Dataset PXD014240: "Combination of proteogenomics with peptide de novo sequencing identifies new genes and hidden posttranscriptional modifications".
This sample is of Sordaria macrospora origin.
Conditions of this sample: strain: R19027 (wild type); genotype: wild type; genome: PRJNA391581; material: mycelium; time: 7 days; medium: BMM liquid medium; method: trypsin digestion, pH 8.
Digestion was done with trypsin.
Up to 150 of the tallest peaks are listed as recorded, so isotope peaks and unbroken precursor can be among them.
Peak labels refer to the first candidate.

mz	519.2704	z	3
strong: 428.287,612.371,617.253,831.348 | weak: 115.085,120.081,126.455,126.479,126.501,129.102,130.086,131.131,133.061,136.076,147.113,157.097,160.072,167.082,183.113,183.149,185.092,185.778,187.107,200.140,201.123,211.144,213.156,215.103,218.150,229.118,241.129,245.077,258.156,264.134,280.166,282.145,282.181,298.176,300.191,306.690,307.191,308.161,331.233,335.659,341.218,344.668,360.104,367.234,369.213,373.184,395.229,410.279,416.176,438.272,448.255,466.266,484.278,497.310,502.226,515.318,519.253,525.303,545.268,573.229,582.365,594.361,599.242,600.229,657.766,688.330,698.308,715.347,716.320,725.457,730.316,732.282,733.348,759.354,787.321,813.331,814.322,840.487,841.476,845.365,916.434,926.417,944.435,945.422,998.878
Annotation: 831.348 b(7); 612.371 y(6); 617.253 b(5); 428.287 y(4); 515.318 y(5); 716.320 b(6); 218.150 y(2); 944.435 b(8); 306.690 y(6)++; 840.487 y(8); 725.457 y(7); 395.229 internal LPSP; 466.266 internal PSPIA; 282.181 internal PIA; 594.361 y(6)-H2O; 185.092 internal PS; 183.149 internal LP-CO; 502.226 b(4); 201.123 y(2)-NH3; 211.144 internal LP; 157.097 internal PS-CO; 215.103 internal DV; 264.134 internal PSP-H2O; 129.102 y(1)-H2O; 282.145 internal PSP; 241.129 b(2)-NH3; 599.242 b(5)-H2O; 373.184 b(3); 497.310 y(5)-H2O; 147.113 y(1); 369.213 internal SPIA; 258.156 b(2); 298.176 y(6)-NH3++; 200.140 y(2)-H2O; 167.082 internal PS-H2O; 813.331 b(7)-H2O; 331.233 y(3); 926.417 b(8)-H2O; 916.434 a(8); 187.107 internal DV-CO; 410.279 y(4)-H2O; 600.229 b(5)-NH3; 698.308 b(6)-H2O; 245.077 internal DE; 360.104 internal DED; 814.322 b(7)-NH3; 130.086 y(1)-NH3; 307.191 y(6)++ iso1; 229.118 internal DL; 688.330 a(6); 416.176 b(7)++
Peptide call: TRDEDVDLPSPIAK - almost certain, 99%
Mods: none
Monoisotopic mass: 1554.7890 Da
Precursor mass error: +0.3 ppm
Share of listed intensity explained: 92%
Cleavages seen: 12 of 13
Protein: Uncharacterized protein (SMACR_04197, A0A8S8ZMU5)
Protein's organism: Sordaria macrospora
Residues the ladder does not order: T1-R2